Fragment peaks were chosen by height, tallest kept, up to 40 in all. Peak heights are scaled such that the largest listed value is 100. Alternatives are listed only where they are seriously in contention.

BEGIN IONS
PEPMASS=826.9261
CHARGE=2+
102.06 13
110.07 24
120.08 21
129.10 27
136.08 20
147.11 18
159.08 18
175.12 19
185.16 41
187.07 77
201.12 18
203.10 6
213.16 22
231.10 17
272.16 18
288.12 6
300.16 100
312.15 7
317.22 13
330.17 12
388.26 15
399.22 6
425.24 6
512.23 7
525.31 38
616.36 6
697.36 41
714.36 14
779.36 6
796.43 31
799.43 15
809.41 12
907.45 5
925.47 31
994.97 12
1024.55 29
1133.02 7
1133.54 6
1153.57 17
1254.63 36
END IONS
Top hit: GELVTEVEVGDHAGIK
ID confidence: secure
Also possible: n/a
Modified residues: none
Chemical formula: C71H117N19O26
Monoisotopic mass: 1651.8417 Da
Precursor error: -2.5 ppm
Intensity explained: 81%
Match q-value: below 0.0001
Source protein: Alcohol dehydrogenase 1 (adh-1, Q9P6C8)
Protein positions: 80-95
Species: Neurospora crassa
Order not shown by the fragments: G1-E2, G10-D11, G14-I15
Peak assignments: 102.06: Imm-E, 110.07: Imm-H, 129.10: y1-H2O, 147.11: y1, 159.08: a2, 185.16: internal LV-CO, 187.07: b2, 201.12: internal VT, 203.10: internal TE-CO, 213.16: internal LV, 231.10: internal TE, 272.16: a3, 300.16: b3, 312.15: internal VTE-H2O, 317.22: y3, 330.17: internal VTE, 388.26: y4, 399.22: b4, 525.31: y5, 697.36: y7, 796.43: y8, 907.45: y9-H2O, 925.47: y9, 1024.55: y10, 1153.57: y11, 1254.63: y12

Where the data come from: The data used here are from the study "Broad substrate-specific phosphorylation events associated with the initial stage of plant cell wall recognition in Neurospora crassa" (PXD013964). Sample from Neurospora crassa. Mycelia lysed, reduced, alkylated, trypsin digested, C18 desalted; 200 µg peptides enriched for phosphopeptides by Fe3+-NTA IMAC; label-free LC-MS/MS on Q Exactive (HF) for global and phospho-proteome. Recorded for this sample: strain: FGSC 2489; genotype: wild type; medium: Vogel's salts, pre-grown on 2% sucrose; treatment: D-galacturonic acid + L-rhamnose; dose: 1 mM each; time: 2 minute. enzyme=trypsin.